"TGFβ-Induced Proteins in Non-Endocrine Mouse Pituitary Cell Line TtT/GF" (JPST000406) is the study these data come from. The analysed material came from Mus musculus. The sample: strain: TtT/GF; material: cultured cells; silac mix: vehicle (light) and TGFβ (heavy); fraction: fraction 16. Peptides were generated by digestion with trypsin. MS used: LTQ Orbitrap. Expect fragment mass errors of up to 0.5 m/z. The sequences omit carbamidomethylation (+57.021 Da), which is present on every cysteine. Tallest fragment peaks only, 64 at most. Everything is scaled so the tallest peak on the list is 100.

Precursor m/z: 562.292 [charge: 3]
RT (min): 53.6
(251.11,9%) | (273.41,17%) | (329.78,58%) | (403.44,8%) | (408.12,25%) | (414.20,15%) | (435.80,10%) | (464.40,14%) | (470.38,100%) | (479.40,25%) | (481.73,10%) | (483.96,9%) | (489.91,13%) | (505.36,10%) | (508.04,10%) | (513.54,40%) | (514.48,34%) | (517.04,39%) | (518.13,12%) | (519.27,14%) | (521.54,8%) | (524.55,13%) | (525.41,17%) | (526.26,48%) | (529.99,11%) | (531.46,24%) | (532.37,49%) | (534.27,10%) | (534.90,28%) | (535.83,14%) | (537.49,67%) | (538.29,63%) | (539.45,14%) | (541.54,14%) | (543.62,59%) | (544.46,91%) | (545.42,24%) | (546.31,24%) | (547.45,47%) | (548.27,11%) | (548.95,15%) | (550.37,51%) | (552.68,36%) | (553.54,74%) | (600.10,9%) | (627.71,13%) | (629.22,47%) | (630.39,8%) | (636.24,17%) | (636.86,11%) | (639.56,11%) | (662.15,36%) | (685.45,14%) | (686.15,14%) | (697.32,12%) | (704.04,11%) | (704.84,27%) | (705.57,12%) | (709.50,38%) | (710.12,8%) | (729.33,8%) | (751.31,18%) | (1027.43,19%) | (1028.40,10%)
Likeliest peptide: LYHWQSPDIHQVR[Label:13C(6)]
Chance of being right: 0.99
PTMs: a heavy SILAC label on R13
Matched intensity: 25%
Bond coverage: 8 of 12
From protein: GDP-fucose protein O-fucosyltransferase 2 (Pofut2, Q8VHI3)
Measured neutral mass: 1683.854 Da
Residues whose order the peaks leave open: L1-Y2, P7-D8, Q11-R13
What each peak is: 273.41 y4++, 329.78 y5++, 408.12 y3 or b6++, 414.20 b3, 435.80 y7++, 470.38 y11+++ or y8-H2O++, 479.40 y8++, 505.36 b8-H2O++, 543.62 y9++, 600.10 b4, 636.24 y10++, 639.56 b10++, 704.84 y11++, 1027.43 b8, 1028.40 b8 isotope